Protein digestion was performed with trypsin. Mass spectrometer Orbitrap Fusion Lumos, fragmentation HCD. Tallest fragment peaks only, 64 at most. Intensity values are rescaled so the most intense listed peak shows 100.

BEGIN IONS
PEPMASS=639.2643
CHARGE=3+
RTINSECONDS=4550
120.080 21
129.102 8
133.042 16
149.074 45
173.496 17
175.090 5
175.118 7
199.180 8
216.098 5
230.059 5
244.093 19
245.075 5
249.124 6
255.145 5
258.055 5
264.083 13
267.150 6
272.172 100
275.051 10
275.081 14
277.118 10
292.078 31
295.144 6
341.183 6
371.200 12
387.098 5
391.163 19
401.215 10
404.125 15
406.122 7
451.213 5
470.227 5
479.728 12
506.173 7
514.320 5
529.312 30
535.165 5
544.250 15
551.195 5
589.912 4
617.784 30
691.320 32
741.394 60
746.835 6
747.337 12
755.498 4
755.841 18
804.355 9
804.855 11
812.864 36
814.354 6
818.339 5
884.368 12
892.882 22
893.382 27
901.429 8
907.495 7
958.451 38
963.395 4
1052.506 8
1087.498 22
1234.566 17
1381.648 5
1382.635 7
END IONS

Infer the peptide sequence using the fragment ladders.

Precursor m/z = 639.2643, charge = 3+, neutral mass = 1914.771 Da.

Take water plus a proton (19.018) as the start and read the y series from the C-terminus:
y1 175.118: +156.100 = R
y2 272.172: +97.054 = P
y3 401.215: +129.043 = E
y4 529.312: +128.097 = K
y6 741.394: +212.082 = a gap (could be D + P, in either order)
y7 901.429: +160.035 = C(+57.02)
y8 958.451: +57.022 = G
y9 1087.498: +129.047 = E
y10 1234.566: +147.068 = F
y11 1381.648: +147.082 = F
Last y ion to whole peptide (MH+): 534.13 = a gap of unknown composition

From a start of one proton (1.007), the b ions read from the N-terminal end:
b2 292.078: +291.071 = a gap (could be C(+57.02) + M, in either order)
b3 406.122: +114.044 = N
b4 535.165: +129.043 = E

Reading, N- to C-terminus: [gap 291.071]NEFFEGC(cam)[gap 212.082]KEPR (unresolved stretches are given as masses).

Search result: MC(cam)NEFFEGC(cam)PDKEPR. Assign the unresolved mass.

291.071 = MC(cam) (calculated 291.071)
212.082 = PD (calculated 212.080)
The peptide's calculated mass is 1914.770 Da.

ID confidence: 99%
Ion assignments:
  175.118 y1
  272.172 y2
  401.215 y3
  529.312 y4
  741.394 y6
  371.200 y6++
  901.429 y7
  451.213 y7++
  958.451 y8
  479.728 y8++
  1087.498 y9
  544.250 y9++
  1234.566 y10
  617.784 y10++
  1381.648 y11
  691.320 y11++
  755.841 y12++
  812.864 y13++
  892.882 y14++
  292.078 b2
  406.122 b3
  535.165 b4
  255.145 y2-NH3
  746.835 y12-H2O++
  747.337 y12-NH3++
  804.355 y13-NH3++
  884.368 y14-NH3++
  264.083 a2
  216.098 int NE-CO
  244.093 int NE
  249.124 int EF-CO
  267.150 int FF-CO
  275.081 int C(cam)N
  277.118 int EF
  295.144 int FF
  341.183 int PDK
  391.163 int NEF
  404.125 int C(cam)NE
  470.227 int PDKE
  551.195 int C(cam)NEF
  120.080 imm F
  133.042 imm C(cam)
  804.855 y13-NH3++ 13C
  893.382 y14++ 13C